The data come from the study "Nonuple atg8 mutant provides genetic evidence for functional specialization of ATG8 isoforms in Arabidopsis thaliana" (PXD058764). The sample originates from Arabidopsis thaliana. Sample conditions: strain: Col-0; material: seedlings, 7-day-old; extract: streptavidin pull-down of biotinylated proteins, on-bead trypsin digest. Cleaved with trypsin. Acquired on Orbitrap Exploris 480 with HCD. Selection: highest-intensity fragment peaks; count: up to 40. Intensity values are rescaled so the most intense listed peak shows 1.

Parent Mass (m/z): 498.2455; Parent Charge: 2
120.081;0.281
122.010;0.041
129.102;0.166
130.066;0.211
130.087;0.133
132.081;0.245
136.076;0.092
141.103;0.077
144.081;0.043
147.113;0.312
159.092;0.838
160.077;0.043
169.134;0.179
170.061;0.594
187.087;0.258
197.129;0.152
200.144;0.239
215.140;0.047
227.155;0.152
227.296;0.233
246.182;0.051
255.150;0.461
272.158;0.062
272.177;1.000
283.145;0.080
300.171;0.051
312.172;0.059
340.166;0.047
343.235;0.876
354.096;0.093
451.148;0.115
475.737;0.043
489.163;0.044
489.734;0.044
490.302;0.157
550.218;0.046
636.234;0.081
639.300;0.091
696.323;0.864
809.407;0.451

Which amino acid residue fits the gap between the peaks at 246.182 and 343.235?
A difference of 97.053 is observed; it matches proline (P), residue mass 97.053.

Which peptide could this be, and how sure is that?
1. WIGC[Methylthio]FPVK (very strong, 99%)

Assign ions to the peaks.
120.081: F immonium, 129.102: y1-H2O, 130.087: y1-NH3, 147.113: y1, 159.092: W immonium, 169.134: PV-CO internal, 197.129: PV internal, 246.182: y2, 272.177: a2, 300.171: b2, 343.235: y3, 354.096: GC[Methylthio]F internal, 451.148: GC[Methylthio]FP internal, 489.734: prec-NH3²⁺, 490.302: y4, 639.300: y5, 696.323: y6, 809.407: y7

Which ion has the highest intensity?
Identity of m/z 272.177: a2 - the first 2 residues (WI), charge 1+, minus CO.

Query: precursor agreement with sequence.
Since the calculated m/z is 498.2457, the error works out to -0.4 ppm.

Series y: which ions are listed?
y1, y2, y3, y4, y5, y6 and y7.